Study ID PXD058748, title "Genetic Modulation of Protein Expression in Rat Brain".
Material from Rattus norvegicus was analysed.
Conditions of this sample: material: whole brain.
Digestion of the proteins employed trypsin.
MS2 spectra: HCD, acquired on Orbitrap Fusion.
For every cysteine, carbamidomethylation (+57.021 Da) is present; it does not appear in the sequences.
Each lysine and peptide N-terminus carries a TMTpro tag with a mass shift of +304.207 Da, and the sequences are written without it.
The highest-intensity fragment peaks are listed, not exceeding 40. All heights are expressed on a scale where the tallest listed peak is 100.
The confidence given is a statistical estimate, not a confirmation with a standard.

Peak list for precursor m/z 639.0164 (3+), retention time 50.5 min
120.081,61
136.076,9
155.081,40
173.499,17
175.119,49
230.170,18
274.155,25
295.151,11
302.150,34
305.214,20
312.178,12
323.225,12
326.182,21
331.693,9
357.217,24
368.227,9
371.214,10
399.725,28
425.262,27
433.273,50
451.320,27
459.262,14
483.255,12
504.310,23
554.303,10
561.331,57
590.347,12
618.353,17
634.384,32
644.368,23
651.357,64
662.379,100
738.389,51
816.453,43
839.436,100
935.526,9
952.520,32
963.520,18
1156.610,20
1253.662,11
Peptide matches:
- QAGTPGFLTSPELHR	0.99
Mods: only the fixed ones; Monoisotopic mass: 1914.0284 Da; Precursor error: -0.5 ppm; Intensity explained: 79%; Measured neutral mass: 1914.027 Da; Order not shown by the fragments: none
Peaks accounted for:
y1	175.12
y2	312.18
y3	425.26
y4	554.30
y5	651.36
y5²⁺	326.18
y6	738.39
y7	839.44
y8	952.52
y10	1156.61
y11	1253.66
b1	433.27
b2	504.31
b3	561.33
b4	662.38
b6	816.45
b7	963.52
y2-NH3	295.15
b4-H2O	644.37
a4	634.38
a7	935.53
int. PG	155.08
int. PGF	302.15
imm F	120.08
cleaved tag	305.21